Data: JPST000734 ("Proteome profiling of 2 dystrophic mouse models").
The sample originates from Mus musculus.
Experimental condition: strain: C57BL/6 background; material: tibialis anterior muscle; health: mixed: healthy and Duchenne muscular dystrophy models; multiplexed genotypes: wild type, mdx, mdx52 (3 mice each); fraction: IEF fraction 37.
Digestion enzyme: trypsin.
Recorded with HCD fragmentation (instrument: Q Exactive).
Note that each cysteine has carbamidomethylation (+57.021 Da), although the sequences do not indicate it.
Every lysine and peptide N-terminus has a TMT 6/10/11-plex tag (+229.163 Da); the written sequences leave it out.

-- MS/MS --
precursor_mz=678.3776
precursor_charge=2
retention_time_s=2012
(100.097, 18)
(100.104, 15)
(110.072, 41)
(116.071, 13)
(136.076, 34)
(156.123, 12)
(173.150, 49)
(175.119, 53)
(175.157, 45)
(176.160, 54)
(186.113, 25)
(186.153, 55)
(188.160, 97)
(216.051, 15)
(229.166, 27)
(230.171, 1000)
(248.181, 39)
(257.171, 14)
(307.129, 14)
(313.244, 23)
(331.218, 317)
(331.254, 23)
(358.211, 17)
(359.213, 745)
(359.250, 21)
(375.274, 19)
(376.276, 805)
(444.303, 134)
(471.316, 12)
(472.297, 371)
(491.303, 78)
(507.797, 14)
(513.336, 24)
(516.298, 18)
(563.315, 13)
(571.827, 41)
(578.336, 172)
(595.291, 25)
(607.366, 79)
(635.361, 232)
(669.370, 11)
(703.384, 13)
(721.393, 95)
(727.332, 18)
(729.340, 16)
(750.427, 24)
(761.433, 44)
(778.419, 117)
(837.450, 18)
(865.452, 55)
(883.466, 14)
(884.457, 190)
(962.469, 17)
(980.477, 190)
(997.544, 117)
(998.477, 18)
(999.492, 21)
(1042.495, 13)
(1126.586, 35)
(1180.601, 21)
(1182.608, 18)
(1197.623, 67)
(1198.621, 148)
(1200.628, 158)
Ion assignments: 136.08 immonium Y | 230.17 intact tag | 307.13 internal YE(+14.02) | 331.22 a1 | 359.21 b1 | 359.25 y1-NH3 | 376.28 y1 | 444.30 a2 | 472.30 b2 | 491.30 y2 | 578.34 y3 | 607.37 a3 | 635.36 b3 | 669.37 precursor-H2O²⁺ | 703.38 y4-H2O | 721.39 y4 | 750.43 a4 | 778.42 b4 | 865.45 b5 | 884.46 y5 | 962.47 b6-H2O | 980.48 b6 | 997.54 y6
Suggested sequence: EIYE(+14.02)SDK - 0.90
Calculated mass: 1354.7386 Da | Precursor error: +1.5 ppm | Backbone bonds with an ion: 6 of 6 | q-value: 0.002 | Protein: Titin (Ttn, A2ASS6) | Species: Mus musculus | Order not fixed by the main ion series: none